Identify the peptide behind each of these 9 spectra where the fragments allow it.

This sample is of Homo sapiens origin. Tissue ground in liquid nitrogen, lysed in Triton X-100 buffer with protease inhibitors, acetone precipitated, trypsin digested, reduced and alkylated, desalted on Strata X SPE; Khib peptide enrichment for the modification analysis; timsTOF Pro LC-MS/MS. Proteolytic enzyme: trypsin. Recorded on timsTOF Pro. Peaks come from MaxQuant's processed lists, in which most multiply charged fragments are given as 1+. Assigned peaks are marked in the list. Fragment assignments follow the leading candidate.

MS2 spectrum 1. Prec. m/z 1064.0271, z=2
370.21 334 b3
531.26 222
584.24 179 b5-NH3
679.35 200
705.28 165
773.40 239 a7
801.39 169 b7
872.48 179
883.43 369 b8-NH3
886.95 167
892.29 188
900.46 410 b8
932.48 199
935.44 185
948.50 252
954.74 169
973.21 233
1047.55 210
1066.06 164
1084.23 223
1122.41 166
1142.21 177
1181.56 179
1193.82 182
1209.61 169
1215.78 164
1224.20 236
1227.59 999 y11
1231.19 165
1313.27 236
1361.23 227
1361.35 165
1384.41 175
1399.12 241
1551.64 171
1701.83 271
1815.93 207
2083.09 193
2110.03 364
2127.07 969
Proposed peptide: QLQAC(cam)SLVPGFTDIFSESK
Probability correct: 60%
Observed mass: 2126.040 Da

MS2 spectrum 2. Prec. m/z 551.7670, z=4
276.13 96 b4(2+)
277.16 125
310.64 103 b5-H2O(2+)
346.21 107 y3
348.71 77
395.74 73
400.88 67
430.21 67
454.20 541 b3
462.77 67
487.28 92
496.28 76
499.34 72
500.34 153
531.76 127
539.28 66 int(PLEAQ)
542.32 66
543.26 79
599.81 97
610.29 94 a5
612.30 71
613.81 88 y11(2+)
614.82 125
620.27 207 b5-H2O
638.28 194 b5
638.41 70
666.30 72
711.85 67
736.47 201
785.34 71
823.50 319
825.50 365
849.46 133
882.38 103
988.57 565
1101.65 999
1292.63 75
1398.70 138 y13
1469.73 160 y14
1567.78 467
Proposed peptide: RHC(cam)PSPAGDAC(cam)PGRPLEAQK
Probability correct: 90%
Protein match: Cartilage intermediate layer protein 2 (CILP2, Q8IUL8)
Observed mass: 2203.039 Da

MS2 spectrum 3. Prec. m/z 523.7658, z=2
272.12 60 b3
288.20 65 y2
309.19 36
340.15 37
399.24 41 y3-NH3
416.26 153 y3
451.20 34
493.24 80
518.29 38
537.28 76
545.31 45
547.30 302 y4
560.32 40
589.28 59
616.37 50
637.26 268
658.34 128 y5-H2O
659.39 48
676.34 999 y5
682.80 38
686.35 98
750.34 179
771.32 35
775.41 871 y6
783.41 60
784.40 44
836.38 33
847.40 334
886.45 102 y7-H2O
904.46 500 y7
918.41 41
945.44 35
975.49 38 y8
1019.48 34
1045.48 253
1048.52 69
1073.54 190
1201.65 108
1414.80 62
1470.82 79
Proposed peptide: AAEVEMQLR
Probability correct: 90%
Protein match: EH domain-binding protein 1-like protein 1 (EHBP1L1, Q8N3D4)
Observed mass: 1045.517 Da

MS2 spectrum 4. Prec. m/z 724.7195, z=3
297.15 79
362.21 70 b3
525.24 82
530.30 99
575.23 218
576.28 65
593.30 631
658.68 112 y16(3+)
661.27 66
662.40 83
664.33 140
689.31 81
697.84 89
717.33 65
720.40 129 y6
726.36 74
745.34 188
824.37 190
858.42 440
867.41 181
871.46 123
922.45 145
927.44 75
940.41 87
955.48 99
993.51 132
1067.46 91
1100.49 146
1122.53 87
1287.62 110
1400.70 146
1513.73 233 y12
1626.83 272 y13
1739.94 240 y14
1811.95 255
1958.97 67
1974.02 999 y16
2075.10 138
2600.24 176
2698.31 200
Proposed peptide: VVYALLNLYEHHHSAHLR
Probability correct: 90%
Protein match: Lanosterol synthase (LSS, P48449)
Observed mass: 2171.137 Da

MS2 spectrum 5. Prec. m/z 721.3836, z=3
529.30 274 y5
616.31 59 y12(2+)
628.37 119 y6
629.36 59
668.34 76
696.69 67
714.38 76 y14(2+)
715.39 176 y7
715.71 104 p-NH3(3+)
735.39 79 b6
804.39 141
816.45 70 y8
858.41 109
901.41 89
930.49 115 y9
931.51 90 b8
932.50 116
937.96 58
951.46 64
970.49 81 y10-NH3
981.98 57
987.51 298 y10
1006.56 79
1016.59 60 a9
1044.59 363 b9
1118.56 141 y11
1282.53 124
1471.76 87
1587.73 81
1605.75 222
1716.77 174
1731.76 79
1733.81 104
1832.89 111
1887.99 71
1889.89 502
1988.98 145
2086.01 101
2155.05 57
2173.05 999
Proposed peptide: FKYPQAPVIMGNTSVGPEVK
Probability correct: 90%
Protein match: Aldehyde oxidase (AOX1, Q06278)
Observed mass: 2161.129 Da

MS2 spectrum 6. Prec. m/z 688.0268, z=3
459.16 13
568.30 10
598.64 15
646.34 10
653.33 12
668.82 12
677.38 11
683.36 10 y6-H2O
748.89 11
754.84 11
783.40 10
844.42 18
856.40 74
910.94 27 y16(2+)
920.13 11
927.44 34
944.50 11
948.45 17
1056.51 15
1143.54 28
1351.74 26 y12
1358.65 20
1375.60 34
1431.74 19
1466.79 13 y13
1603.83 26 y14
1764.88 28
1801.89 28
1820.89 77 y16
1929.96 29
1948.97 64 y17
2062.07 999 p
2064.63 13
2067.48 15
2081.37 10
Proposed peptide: IKGC(cam)HDHLTLSVSRPEGR
Probability correct: 90%
Protein match: PDZ and LIM domain protein 4 (PDLIM4, P50479)
Observed mass: 2061.059 Da

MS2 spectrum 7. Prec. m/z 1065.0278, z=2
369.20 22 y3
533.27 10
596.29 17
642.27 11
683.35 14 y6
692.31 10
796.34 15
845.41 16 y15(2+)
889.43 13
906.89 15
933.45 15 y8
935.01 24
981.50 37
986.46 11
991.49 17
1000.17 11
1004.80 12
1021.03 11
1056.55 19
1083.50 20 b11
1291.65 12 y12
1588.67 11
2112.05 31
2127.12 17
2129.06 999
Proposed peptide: APLASFNHSSALYSNLSGHR
Probability correct: 90%
Protein match: Synemin (SYNM, O15061)
Observed mass: 2128.041 Da

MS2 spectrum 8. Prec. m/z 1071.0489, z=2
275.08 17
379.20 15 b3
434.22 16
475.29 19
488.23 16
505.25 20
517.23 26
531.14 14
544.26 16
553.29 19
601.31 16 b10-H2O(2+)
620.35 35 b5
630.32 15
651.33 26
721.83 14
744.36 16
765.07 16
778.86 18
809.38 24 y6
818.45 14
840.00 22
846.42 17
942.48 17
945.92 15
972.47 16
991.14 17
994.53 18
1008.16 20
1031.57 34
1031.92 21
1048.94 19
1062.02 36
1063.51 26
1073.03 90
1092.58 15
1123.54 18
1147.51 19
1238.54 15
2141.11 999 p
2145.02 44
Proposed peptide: HLQLQTQLEQLQEETFR
Probability correct: 60%
Observed mass: 2140.083 Da

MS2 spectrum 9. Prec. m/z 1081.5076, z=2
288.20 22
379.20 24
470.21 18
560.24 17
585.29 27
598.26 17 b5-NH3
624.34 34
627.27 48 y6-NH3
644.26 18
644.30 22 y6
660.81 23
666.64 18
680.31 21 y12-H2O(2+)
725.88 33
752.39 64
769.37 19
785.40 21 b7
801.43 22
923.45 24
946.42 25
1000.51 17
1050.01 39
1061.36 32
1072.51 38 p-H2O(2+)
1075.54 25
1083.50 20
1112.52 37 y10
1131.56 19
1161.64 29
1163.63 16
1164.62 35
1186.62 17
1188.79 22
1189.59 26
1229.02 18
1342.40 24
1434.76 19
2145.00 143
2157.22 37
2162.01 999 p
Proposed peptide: QQQMVVAHQYSFAPDGEAR
Probability correct: 60%
Observed mass: 2161.001 Da